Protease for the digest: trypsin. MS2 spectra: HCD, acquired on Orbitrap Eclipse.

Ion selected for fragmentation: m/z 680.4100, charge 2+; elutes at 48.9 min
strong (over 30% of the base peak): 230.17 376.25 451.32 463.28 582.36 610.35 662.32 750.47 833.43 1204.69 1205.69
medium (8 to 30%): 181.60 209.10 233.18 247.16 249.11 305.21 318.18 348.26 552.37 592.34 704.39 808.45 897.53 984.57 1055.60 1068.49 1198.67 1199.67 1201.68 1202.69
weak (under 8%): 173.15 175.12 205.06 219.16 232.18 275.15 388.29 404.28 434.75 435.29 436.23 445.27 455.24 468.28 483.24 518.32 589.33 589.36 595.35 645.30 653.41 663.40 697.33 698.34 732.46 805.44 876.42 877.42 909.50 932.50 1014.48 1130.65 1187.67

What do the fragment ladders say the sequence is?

The precursor at m/z 680.4100, charge 2+, has a neutral mass of 1358.805 Da.

y ladder (C-terminus first), start = water + proton (19.018):
y1 451.32: +432.30 = K(+304.21)
y2 552.37: +101.05 = T
y3 653.41: +101.04 = T
y4 750.47: +97.06 = P
y5 897.53: +147.06 = F
y6 984.57: +87.04 = S
End of the y ladder to MH+: 375.24 = A with the terminal +304.21

b series (read from the N-terminus; start 1.007, a proton):
b1 376.25: +375.24 = A with the terminal +304.21
b2 463.28: +87.03 = S
b3 610.35: +147.07 = F
b5 808.45: +198.10 = a gap (could be P + T, in either order)
b6 909.50: +101.05 = T
Last b ion to MH+ minus water: 432.30 = K(+304.21)

The sequence assigned to this spectrum is (+304.21)-ASFPTTK(+304.21), and its computed mass is 1358.805 Da.

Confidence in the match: confident, 99%
Marked peaks: {"intact tag": 305.21, "a1": 348.26, "b1": 376.25, "a2": 435.29, "b2-H2O": 445.27, "y1": 451.32, "b2": 463.28, "y2": 552.37, "a3": 582.36, "b3-H2O": 592.34, "b3": 610.35, "y3": 653.41, "y4-H2O": 732.46, "y4": 750.47, "b5": 808.45, "y5": 897.53, "b6": 909.50, "y6": 984.57}